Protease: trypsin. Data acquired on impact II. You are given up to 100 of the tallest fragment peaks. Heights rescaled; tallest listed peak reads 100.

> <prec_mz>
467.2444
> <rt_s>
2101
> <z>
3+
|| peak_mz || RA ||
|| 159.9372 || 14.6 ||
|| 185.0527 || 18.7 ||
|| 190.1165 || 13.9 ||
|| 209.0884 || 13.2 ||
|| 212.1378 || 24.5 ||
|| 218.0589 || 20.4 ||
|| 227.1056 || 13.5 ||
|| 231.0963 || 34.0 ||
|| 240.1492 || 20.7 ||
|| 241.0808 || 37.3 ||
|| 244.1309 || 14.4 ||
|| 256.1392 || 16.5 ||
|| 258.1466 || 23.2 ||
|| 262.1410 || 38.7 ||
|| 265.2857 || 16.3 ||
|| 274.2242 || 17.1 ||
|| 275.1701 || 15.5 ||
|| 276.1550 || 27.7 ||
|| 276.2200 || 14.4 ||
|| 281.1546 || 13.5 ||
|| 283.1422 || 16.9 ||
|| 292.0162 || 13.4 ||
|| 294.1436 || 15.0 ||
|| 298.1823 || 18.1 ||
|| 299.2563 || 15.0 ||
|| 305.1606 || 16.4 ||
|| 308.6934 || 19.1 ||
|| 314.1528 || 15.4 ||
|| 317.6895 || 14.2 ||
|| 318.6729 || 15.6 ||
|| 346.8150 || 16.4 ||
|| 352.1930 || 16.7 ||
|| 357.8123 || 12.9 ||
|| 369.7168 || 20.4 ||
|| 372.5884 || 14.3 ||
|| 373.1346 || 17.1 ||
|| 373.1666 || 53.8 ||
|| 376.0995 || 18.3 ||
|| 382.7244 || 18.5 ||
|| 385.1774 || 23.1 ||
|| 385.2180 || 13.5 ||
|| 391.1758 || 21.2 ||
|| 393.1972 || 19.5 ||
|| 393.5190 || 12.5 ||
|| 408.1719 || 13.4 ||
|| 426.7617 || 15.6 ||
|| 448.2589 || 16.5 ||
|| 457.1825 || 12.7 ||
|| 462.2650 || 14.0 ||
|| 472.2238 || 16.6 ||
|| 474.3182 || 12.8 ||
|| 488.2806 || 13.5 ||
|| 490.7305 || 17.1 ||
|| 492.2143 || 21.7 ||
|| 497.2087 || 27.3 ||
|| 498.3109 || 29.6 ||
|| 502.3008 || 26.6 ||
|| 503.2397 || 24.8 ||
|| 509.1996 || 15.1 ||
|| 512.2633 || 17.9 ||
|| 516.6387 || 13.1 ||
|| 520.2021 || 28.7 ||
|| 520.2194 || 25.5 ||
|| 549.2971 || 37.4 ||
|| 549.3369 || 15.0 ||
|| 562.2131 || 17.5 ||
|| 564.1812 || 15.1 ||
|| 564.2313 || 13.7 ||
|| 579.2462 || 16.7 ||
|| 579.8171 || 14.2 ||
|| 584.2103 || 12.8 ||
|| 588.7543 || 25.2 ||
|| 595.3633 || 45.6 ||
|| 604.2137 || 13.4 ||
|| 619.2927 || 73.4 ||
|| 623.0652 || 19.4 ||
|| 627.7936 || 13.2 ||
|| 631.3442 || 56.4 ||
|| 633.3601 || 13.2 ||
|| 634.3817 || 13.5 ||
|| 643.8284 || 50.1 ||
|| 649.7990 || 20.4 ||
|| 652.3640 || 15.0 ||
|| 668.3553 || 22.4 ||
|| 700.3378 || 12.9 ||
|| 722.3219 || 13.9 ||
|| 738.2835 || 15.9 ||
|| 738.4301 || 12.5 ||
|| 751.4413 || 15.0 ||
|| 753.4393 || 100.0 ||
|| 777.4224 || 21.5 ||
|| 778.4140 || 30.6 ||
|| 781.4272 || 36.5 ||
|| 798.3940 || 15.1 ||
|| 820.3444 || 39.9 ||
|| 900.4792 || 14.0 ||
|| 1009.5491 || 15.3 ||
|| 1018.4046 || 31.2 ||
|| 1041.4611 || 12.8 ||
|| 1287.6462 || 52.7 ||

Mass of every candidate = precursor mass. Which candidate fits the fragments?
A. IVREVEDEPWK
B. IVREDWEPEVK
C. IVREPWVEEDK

C

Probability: 0.99
Annotation: 244.1309 is y2-H2O, 262.1410 is y2, 298.1823 is b5^2, 373.1666 is y3-H2O, 391.1758 is y3, 498.3109 is b4, 520.2194 is y4, 595.3633 is b5, 619.2927 is y5, 643.8284 is y10^2, 753.4393 is a6, 781.4272 is b6, 1009.5491 is b8